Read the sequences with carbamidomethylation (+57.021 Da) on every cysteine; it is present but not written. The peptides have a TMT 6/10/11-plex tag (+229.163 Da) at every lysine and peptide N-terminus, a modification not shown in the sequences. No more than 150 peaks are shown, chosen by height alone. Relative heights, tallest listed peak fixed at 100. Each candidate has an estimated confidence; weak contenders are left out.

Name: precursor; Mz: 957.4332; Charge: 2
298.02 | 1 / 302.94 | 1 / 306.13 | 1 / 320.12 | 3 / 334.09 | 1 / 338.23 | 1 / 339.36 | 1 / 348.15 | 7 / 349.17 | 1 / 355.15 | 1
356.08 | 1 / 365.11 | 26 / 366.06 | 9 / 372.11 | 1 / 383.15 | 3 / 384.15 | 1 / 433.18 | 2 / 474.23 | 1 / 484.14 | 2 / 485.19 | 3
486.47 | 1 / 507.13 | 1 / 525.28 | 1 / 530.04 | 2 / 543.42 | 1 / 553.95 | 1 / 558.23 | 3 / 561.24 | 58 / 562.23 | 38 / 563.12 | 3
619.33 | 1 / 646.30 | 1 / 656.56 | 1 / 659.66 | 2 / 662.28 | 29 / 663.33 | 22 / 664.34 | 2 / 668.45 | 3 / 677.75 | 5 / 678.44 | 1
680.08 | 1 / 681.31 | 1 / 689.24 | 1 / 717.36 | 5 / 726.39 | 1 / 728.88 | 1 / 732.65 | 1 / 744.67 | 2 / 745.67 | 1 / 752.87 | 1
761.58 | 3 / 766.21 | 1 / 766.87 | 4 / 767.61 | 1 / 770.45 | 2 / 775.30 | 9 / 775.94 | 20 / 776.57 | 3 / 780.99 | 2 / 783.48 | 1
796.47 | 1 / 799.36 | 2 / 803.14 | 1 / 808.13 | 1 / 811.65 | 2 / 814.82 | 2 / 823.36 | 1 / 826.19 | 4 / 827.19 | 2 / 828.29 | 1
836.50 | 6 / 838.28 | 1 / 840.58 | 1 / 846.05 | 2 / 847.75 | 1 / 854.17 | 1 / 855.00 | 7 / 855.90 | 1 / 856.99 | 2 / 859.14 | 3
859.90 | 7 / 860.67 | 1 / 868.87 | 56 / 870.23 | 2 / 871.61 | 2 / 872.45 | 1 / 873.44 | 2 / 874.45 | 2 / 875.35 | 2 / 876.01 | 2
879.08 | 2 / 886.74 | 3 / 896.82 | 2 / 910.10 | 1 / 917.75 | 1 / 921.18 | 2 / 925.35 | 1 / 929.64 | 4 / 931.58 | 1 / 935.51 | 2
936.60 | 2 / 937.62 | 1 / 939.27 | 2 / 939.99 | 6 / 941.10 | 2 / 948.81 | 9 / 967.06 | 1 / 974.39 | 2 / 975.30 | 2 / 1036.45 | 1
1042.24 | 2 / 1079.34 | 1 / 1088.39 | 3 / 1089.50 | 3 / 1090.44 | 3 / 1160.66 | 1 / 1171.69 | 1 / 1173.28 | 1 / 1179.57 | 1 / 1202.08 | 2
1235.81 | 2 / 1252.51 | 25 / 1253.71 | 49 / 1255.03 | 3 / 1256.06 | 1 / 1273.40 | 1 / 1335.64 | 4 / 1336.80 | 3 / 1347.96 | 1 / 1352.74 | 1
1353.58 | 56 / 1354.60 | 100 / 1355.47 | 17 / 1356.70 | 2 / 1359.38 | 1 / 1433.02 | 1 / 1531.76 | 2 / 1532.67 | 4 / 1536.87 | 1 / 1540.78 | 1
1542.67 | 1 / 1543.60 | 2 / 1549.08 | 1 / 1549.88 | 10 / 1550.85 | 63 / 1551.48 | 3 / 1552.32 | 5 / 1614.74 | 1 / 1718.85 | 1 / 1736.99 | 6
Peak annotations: 365.11 (y2), 561.24 (y4), 662.28 (y5), 558.23 (b3), 873.44 (b6), 974.39 (b7), 1089.50 (b8), 1252.51 (b9), 1353.58 (b10), 1549.88 (b12), 1335.64 (b10-H2O), 1531.76 (b12-H2O), 1532.67 (b12-NH3), 366.06 (y2 13C), 1090.44 (b8 13C), 1336.80 (b10-H2O 13C)
Top hit: AAWGEETDYTPVWC [confident, 99%]
Monoisotopic mass: 1912.8505 Da; Bonds covered: 7 of 13; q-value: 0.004; Observed mass: 1912.852 Da

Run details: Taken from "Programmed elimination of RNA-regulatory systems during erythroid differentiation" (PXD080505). The study's record names Homo sapiens and Mus musculus. Proteolytic enzyme: trypsin. These are CID spectra. Fragment tolerance: 0.5 m/z.